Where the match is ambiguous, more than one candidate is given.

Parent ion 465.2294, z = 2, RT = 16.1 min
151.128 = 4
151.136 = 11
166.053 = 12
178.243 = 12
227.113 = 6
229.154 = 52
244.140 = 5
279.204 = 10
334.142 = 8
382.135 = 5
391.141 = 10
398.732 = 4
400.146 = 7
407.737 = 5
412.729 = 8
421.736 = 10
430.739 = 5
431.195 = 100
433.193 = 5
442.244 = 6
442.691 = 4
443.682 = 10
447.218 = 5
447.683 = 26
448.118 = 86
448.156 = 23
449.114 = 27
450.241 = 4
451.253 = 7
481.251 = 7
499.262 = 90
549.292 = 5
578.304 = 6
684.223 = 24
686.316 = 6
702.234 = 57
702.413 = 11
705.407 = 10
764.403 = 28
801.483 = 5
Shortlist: {"SRGPTPPAM(ox)": "99%"}
Modified residues: oxidation on M9 | Chemical formula: C38H64N12O13S | Theoretical neutral mass: 928.4437 Da | Backbone bonds with an ion: 4 of 8 | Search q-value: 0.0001 | Protein match: MAP7 domain-containing protein 1 (MAP7D1, Q3KQU3) | Residues: 93-101 | Organism: Homo sapiens | Observed mass: 928.444 Da | Order not shown by the fragments: S1-R2, G3-T5, P7-A8
Explained peaks: y1 (166.05), y3 (334.14), y4 (431.20), y7 (686.32), b2 (244.14), b5 (499.26), b8 (764.40), b2-NH3 (227.11), b5-H2O (481.25), b6-H2O (578.30)

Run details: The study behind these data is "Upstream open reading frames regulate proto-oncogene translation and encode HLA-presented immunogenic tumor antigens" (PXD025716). The sample was taken from Homo sapiens. Sample conditions: material: CD34-enriched hematopoietic progenitor cells from mobilized blood; clinical group: benign (no hematological malignancy); extract: HLA class I peptides (W6/32 immunoaffinity); method: nano-LC-MS/MS, Orbitrap Fusion Lumos, CID, positive. Which protease was used? None; the peptides were measured undigested. Frag. method: CID.